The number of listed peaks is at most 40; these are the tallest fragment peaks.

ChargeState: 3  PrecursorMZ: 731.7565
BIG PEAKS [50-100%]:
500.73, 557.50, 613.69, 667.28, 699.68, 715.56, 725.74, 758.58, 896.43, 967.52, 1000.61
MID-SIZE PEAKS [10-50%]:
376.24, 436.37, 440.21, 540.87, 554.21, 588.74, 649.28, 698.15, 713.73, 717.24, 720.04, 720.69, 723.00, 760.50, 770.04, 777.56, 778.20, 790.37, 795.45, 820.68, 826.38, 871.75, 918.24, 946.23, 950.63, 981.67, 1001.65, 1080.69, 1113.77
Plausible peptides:
1. [TMT6plex]-ILSSGAIEILATQLNHAGR [secure, 99%]
Modified residues: a TMT 6/10/11-plex tag on the N-terminus; Chemical formula: C93[13C]4H166N27[15N]O29; Precursor error: -0.2 ppm; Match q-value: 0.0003; From protein: Hemicentin-1 (HMCN1, Q96RW7); Residues: 3946-3964; Organism: Homo sapiens
Fragment matches:
m/z 440.21: y4
m/z 540.87: y10++
m/z 554.21: y5
m/z 557.50: b9++
m/z 588.74: y11-H2O++ or y11-NH3++
m/z 649.28: b11++ or y6-H2O
m/z 667.28: y6
m/z 725.74: precursor-H2O+++
m/z 758.58: b6
m/z 777.56: y7-H2O
m/z 795.45: y7
m/z 820.68: b14++
m/z 826.38: y16++
m/z 871.75: b7
m/z 896.43: y8
m/z 946.23: b16++
m/z 967.52: y9
m/z 981.67: b17++
m/z 1000.61: b8
m/z 1001.65: b8 isotope
m/z 1080.69: y10
m/z 1113.77: b9

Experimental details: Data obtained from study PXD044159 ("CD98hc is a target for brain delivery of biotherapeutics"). The sample was sourced from Homo sapiens. Proteins were digested with trypsin. Instrument = Orbitrap Fusion; fragmentation = CID. Expect fragment mass errors of up to 0.5 m/z.